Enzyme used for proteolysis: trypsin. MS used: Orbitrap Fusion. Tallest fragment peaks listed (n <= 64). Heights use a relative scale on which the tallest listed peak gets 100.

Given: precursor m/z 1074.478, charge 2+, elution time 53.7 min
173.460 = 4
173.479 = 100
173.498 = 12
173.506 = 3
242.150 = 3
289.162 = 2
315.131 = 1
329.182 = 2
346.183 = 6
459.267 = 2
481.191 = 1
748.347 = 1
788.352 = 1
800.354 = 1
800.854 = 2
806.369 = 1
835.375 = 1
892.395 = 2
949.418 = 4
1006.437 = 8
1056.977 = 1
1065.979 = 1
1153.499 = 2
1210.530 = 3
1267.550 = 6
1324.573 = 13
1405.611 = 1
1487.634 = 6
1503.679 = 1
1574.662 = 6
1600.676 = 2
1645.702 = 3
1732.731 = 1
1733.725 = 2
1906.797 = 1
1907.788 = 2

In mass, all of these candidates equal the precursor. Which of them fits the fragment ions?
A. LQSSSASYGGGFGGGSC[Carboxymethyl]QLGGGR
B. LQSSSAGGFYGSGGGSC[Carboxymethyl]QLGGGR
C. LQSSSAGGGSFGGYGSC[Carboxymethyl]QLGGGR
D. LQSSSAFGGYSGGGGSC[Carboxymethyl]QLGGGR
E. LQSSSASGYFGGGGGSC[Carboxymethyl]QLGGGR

It's A: LQSSSASYGGGFGGGSC[Carboxymethyl]QLGGGR. Matched ions (b and y): 19 for A, 14 for B, 12 for C, 14 for D and 16 for E.

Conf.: high, 99%
Peak labels: b2+ at 242.150; y3+ at 289.162; b3+ at 329.182; y4+ at 346.183; y5+ at 459.267; y7+ at 748.347; b8-H2O+ at 806.369; y8+ at 835.375; y9+ at 892.395; y10+ at 949.418; y11+ at 1006.437; y12+ at 1153.499; y13+ at 1210.530; y14+ at 1267.550; y15+ at 1324.573; y16+ at 1487.634; y17+ at 1574.662; y18+ at 1645.702; y19+ at 1732.731; y19+ isotope at 1733.725; y21+ at 1906.797; y21+ isotope at 1907.788